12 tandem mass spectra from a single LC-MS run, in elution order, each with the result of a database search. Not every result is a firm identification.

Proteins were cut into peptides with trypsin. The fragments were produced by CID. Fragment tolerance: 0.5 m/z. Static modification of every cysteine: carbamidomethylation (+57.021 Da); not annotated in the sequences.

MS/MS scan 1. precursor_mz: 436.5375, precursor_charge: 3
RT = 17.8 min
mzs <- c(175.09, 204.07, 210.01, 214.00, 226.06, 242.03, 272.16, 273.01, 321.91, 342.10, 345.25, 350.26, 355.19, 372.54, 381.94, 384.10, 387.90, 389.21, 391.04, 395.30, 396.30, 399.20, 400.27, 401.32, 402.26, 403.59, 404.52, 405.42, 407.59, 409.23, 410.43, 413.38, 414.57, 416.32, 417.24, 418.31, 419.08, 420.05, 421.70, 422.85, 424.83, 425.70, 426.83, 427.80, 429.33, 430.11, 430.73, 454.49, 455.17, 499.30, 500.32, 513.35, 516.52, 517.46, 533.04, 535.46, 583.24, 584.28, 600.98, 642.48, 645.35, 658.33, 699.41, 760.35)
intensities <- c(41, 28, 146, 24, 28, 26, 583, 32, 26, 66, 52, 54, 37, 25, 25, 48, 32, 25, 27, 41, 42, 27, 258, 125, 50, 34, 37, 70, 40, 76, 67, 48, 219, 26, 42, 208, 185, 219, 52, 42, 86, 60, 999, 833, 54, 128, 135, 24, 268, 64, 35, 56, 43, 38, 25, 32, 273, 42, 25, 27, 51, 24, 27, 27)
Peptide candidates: no reliable match

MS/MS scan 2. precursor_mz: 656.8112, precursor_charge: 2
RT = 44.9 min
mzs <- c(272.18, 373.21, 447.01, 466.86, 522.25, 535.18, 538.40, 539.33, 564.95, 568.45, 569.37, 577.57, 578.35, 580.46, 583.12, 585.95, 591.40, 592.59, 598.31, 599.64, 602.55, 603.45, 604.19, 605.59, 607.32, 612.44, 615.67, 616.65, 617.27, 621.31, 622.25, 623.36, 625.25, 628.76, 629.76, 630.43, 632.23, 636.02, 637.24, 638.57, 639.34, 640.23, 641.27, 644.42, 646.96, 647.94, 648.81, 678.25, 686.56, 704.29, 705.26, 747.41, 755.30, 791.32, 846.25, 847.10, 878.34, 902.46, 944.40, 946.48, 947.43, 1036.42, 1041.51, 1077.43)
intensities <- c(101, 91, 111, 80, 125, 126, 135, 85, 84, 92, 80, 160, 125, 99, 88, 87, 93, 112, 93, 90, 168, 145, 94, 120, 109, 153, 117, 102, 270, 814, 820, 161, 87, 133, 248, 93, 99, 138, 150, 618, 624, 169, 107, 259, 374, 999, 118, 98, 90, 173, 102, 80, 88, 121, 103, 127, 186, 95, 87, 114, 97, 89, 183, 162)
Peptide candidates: {"ASFESSSPFTPR": "high"}
PTMs: none
Bond coverage: 7 of 11
What each peak is: 647.94 = prec-H2O^2, 621.31 = y11^2, 617.27 = y5, 878.34 = y8, 1041.51 = b10, 704.29 = y6, 522.25 = b5, 791.32 = y7, 705.26 = y6 13C, 272.18 = y2, 678.25 = b7-H2O, 373.21 = y3

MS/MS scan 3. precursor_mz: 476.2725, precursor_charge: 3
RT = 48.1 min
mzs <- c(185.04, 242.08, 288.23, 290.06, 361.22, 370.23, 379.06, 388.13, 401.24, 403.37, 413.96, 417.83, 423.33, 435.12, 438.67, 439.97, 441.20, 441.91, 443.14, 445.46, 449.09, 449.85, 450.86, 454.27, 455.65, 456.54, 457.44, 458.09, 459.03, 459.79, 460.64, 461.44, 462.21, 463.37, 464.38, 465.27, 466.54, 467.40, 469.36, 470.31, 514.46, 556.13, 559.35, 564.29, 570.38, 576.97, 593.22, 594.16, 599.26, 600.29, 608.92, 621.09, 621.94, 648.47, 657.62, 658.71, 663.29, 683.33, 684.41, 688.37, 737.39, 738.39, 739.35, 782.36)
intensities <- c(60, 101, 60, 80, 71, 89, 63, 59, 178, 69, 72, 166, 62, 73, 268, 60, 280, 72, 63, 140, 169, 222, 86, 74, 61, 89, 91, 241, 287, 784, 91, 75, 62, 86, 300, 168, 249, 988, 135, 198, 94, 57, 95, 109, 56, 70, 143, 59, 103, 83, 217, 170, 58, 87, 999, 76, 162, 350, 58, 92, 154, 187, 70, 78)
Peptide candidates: {"IPVHYESSLLIR": "fairly high"}
PTMs: none
Bond coverage: 8 of 11
What each peak is: 657.62 = y11^2, 608.92 = y10^2, 470.31 = prec-H2O^3, 401.24 = y3, 559.35 = y9^2, 514.46 = y4, 688.37 = y6, 457.44 = b8^2, 370.23 = b6^2, 413.96 = b7^2, 288.23 = y2, 570.38 = b10^2

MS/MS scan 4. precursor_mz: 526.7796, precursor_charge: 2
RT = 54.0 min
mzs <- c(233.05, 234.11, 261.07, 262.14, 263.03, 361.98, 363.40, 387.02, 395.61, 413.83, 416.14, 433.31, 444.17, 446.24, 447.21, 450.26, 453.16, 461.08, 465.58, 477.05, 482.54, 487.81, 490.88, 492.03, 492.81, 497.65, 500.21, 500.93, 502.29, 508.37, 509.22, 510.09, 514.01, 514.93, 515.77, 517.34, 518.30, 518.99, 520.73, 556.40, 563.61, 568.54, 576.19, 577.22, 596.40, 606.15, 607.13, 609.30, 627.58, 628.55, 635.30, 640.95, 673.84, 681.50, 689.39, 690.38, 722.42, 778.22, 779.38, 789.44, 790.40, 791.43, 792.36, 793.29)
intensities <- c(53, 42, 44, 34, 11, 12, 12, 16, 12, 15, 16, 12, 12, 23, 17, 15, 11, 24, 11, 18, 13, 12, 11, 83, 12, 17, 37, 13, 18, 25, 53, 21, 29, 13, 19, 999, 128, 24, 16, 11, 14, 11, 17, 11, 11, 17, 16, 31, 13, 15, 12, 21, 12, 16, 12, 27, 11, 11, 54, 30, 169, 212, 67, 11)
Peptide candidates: unidentified

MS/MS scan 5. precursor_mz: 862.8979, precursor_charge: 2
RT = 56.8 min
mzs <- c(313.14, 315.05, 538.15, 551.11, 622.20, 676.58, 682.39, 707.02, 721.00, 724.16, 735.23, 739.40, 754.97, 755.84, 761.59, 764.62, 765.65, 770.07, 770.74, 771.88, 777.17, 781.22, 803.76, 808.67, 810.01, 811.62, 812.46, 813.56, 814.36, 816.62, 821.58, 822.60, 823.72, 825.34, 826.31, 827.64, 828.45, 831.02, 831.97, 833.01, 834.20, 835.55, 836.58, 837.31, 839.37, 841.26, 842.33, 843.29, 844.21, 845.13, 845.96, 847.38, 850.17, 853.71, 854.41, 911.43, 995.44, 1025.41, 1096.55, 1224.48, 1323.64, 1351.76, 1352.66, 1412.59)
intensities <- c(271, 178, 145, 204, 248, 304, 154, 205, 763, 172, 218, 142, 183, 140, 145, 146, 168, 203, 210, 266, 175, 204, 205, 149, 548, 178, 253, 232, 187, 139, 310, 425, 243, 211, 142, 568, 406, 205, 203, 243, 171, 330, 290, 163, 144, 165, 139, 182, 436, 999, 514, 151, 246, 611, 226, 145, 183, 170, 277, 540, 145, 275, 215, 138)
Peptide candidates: {"SENAVQANMELEFSR": "medium"}
What each peak is: 853.71 = prec-H2O^2, 1224.48 = y10, 1096.55 = y9, 313.14 = b3-H2O, 754.97 = y13^2, 1025.41 = y8, 682.39 = b7-H2O, 1323.64 = y11, 538.15 = y4, 911.43 = y7

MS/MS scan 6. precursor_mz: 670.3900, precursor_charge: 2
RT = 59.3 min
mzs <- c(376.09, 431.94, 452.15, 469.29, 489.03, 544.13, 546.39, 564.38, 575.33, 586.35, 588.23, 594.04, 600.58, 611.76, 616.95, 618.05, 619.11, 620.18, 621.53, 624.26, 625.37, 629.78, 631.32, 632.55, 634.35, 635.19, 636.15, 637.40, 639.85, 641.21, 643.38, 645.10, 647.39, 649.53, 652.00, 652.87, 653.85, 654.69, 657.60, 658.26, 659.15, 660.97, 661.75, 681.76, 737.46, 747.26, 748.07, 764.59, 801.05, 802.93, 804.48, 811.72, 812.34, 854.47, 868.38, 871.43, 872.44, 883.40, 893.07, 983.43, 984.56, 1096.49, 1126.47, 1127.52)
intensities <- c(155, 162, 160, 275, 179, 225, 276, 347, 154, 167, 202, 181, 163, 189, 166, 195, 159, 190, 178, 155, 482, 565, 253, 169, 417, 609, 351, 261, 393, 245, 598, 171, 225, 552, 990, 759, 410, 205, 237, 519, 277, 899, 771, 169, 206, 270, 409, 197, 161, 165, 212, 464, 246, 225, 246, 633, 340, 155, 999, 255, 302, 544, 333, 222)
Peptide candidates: no confident match

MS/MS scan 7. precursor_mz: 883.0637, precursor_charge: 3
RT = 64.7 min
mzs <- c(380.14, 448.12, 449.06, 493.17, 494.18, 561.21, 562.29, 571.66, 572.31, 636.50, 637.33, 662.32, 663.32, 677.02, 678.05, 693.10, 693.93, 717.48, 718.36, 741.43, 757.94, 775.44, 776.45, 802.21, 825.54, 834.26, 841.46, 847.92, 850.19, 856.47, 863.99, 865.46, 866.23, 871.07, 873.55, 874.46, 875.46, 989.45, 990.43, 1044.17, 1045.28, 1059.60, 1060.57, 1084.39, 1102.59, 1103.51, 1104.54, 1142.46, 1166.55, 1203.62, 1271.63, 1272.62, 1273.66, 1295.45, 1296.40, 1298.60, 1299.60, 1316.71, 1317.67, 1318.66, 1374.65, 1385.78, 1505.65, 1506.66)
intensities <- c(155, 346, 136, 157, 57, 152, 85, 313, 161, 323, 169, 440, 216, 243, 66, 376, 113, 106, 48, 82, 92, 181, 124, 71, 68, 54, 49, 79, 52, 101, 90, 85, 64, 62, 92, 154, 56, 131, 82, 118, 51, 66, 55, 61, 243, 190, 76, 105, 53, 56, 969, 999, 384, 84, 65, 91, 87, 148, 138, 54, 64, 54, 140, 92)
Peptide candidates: {"SELLDDNTDYEPLPGGEQICPER": "medium"}
What each peak is: 1271.63 = y22-H2O^2, 571.66 = y10^2, 677.02 = y12^2, 561.21 = y4, 1505.65 = b13, 1044.17 = b19^2, 1142.46 = y10, 1506.66 = b13 13C, 1295.45 = b11, 741.43 = y13^2, 1296.40 = b11 13C, 1374.65 = b12-H2O, 1166.55 = b10

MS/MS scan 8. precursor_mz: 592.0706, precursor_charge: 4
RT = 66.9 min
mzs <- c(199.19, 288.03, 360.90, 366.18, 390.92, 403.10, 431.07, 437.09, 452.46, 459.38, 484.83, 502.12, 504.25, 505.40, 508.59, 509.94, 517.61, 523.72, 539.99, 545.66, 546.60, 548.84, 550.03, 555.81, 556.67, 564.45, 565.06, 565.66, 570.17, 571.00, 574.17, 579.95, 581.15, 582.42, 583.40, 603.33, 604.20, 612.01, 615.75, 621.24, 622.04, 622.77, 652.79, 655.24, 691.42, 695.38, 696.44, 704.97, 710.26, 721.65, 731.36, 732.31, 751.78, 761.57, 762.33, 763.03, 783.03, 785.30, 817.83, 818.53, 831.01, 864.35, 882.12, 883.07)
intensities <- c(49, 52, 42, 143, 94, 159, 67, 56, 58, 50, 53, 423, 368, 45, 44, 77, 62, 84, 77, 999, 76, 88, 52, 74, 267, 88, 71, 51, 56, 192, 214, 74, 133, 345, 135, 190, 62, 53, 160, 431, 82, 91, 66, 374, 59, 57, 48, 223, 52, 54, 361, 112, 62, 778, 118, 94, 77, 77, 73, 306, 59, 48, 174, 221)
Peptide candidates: {"HVAELDFRPGGAASLLQVTDLR": "fairly high"}
PTMs: none
Bond coverage: 9 of 21
What each peak is: 545.66 = b16^3, 761.57 = b15^2, 655.24 = b19^3, 504.25 = y4, 731.36 = y6, 704.97 = b14^2, 603.33 = y5, 882.12 = b17^2, 403.10 = y3, 366.18 = y6^2, 732.31 = y6 13C, 622.77 = y12^2, 604.20 = y5 13C, 437.09 = b4, 288.03 = y2, 505.40 = y4 13C

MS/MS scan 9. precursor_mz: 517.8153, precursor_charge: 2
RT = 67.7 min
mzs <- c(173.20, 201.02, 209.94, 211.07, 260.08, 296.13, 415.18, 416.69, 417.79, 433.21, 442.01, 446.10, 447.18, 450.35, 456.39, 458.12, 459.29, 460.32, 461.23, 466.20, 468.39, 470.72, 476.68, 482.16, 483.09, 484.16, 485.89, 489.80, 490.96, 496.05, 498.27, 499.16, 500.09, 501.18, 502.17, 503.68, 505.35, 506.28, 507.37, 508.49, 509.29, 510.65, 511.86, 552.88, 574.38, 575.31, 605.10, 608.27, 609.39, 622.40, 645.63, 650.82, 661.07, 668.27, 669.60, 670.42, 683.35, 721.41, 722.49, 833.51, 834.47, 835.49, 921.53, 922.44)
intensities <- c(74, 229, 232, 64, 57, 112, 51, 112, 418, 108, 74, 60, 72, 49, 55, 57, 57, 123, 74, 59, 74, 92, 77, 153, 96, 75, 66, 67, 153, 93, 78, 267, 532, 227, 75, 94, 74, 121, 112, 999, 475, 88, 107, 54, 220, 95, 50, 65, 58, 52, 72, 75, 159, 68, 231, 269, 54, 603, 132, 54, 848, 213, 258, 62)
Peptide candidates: {"LSLFNSLLK": "fairly high"}
PTMs: none
Bond coverage: 6 of 8
What each peak is: 508.49 = prec-H2O^2, 834.47 = y7, 721.41 = y6, 417.79 = y7^2, 921.53 = y8, 201.02 = b2, 574.38 = y5, 835.49 = y7 13C, 722.49 = y6 13C, 460.32 = y4, 296.13 = b3-H2O, 173.20 = a2, 922.44 = y8 13C, 260.08 = y2

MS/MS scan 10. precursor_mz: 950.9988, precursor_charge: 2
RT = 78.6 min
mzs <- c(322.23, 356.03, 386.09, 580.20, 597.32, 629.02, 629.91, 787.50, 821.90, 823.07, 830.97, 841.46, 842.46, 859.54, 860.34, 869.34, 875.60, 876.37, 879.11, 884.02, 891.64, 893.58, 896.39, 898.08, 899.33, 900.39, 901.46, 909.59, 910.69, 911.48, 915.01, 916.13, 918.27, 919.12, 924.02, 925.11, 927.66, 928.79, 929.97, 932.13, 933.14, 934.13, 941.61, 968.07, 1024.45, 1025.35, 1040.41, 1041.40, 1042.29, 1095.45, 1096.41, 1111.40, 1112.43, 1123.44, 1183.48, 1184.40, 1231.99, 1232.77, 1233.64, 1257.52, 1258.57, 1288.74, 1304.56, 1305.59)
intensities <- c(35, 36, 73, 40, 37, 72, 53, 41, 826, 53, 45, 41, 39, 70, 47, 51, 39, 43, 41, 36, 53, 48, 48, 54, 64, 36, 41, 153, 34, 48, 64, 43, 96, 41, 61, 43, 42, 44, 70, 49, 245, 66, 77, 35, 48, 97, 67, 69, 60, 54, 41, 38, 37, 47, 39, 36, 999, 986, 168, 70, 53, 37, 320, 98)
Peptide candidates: unidentified

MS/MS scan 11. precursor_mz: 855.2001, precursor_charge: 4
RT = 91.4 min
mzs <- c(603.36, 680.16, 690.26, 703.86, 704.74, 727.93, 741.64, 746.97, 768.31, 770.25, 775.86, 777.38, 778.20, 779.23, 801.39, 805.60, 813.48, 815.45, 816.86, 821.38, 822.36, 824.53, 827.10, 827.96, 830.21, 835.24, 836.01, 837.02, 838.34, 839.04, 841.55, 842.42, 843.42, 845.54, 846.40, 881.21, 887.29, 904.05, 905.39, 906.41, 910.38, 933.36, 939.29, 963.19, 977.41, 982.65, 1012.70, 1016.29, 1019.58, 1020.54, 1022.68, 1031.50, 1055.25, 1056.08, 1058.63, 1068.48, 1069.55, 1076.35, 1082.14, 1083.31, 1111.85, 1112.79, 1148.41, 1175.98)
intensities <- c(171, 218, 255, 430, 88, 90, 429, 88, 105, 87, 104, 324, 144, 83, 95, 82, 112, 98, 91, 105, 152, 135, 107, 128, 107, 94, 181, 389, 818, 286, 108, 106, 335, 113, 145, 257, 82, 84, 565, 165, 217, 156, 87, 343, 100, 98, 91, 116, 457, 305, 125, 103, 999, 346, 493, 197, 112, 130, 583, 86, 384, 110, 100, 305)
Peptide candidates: {"ILGVHIMSPGAGEIIHEAVLALQYGASSEDIAR": "high"}
PTMs: none
Bond coverage: 11 of 32
What each peak is: 1055.25 = b21^2, 1082.14 = b32^3, 905.39 = y9, 1019.58 = b20^2, 703.86 = b21^3, 741.64 = b22^3, 1111.85 = b22^2, 963.19 = b19^2, 777.38 = y7, 1175.98 = b23^2, 690.26 = y6, 1068.48 = y10, 603.36 = y5, 906.41 = y9 13C, 778.20 = y7 13C, 813.48 = b16^2, 1069.55 = y10 13C

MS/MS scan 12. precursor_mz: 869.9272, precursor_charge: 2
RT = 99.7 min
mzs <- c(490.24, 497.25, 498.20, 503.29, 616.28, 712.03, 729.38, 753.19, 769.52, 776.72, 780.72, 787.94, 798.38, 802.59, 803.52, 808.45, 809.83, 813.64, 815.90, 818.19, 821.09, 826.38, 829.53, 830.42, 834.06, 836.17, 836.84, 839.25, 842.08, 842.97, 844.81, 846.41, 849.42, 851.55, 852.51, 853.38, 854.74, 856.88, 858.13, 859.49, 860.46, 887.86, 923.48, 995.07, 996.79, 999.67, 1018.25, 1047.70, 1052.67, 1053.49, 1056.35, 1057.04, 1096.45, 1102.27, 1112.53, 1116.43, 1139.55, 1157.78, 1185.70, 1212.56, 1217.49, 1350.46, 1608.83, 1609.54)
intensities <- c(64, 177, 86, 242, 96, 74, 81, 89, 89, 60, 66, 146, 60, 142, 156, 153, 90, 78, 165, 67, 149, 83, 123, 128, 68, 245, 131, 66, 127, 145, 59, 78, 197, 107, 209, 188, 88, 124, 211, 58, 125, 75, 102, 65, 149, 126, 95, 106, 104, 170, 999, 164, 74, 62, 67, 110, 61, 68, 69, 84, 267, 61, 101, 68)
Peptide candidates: {"FNMTELEADVVALMR": "low"}
What each peak is: 803.52 = y7, 1116.43 = y10, 490.24 = y4